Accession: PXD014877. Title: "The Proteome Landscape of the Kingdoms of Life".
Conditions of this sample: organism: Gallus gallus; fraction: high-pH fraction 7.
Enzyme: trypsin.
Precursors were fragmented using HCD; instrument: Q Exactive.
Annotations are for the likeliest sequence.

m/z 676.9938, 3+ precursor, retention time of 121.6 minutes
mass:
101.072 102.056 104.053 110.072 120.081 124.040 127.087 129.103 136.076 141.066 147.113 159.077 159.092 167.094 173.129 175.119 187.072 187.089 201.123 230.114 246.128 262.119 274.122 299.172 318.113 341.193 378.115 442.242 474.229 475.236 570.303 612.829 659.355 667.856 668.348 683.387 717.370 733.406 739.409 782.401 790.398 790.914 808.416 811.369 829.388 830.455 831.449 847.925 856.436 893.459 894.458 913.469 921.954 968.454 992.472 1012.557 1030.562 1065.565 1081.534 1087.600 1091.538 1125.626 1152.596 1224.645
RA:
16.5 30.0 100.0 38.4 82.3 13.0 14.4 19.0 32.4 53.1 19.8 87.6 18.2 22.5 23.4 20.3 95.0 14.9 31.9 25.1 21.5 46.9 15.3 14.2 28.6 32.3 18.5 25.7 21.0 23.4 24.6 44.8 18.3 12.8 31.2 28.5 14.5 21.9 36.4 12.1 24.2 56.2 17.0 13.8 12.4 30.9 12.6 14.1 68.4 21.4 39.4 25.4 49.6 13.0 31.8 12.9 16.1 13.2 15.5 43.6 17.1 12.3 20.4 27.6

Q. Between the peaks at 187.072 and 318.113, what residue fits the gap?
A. The spacing of 131.041 matches methionine (M), whose residue mass is 131.040.

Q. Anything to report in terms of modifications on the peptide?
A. Yes. To report: carbamidomethylation on H16.

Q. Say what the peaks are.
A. 147.11 y1 +K, 341.19 y2 +H(cam), 442.24 y3 +T, 570.30 y4 +Q, 683.39 y5 +L, 830.46 y6 +F, 1030.56 y8 +SL, 1087.60 y9 +G, 1224.65 y10 +H, 612.83 y10 2+, 733.41 y12 2+ +LQ, 790.91 y13 2+ +D, 856.44 y14 2+ +M, 921.95 y15 2+ +M, 187.07 b2 +GE, 318.11 b3 +M, 129.10 y1-H2O, 1012.56 y8-H2O, 667.86 y11-H2O 2+, 668.35 y11-NH3 2+, 782.40 y13-NH3 2+, 847.93 y14-NH3 2+, 159.08 a2, 173.13 int SL-CO, 201.12 int SL, 230.11 int QT, 378.12 int MMD, 101.07 immonium Q, 102.06 immonium E, 104.05 immonium M, 110.07 immonium H, 120.08 immonium F

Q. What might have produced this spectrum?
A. GEMMDLQHGSLFLQTH(cam)K
Certainty: fairly high

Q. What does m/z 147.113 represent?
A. The peak at m/z 147.113 is y1: the last residue (K), charge 1+.

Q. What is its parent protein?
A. L-lactate dehydrogenase B chain (LDHB, P00337, Gallus gallus), residues 60 to 76.

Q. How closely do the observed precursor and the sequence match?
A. The expected m/z is 676.9925, making the error +1.9 ppm.